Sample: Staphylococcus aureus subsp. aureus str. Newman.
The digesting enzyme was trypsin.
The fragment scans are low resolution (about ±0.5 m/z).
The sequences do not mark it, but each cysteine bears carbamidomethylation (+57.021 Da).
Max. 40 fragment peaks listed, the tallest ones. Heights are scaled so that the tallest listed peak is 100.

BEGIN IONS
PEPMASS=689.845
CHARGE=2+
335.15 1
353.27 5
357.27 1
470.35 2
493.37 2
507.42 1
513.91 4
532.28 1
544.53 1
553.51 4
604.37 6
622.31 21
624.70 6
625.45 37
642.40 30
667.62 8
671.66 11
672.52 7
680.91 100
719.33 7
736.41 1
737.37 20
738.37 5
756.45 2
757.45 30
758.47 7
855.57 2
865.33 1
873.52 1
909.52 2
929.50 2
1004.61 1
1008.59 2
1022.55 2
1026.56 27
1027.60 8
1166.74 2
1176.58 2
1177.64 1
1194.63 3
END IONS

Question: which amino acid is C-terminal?
R, that is, arginine.

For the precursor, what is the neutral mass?
Neutral mass: 1377.675 Da; formula: (m/z − 1.00728) × 2.

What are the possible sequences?
EGR(+10)PGDDATLTAR(+10)
Confidence in the match: near certain

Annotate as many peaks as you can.
680.91: precursor-H2O++, 625.45: y12++, 642.40: y6, 757.45: y7, 1026.56: y10, 622.31: b6, 737.37: b7, 1027.60: y10 isotope, 758.47: y7 isotope, 719.33: b7-H2O, 604.37: b6-H2O, 353.27: b3, 738.37: b7 isotope, 513.91: y10++, 1194.63: b12, 1176.58: b12-H2O, 1022.55: b10, 470.35: y4, 929.50: y9, 909.52: b9, 1008.59: y10-H2O, 357.27: y3

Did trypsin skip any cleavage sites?
None present.

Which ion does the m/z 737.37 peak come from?
The ion b7 gives the peak at m/z 737.37; it corresponds to the first 7 residues (EGRPGDD), charge 1+.

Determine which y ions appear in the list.
y3, y4, y6, y7, y9, y10 and y12.

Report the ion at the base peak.
Identity of m/z 680.91: precursor-H2O++ - the whole peptide after loss of water.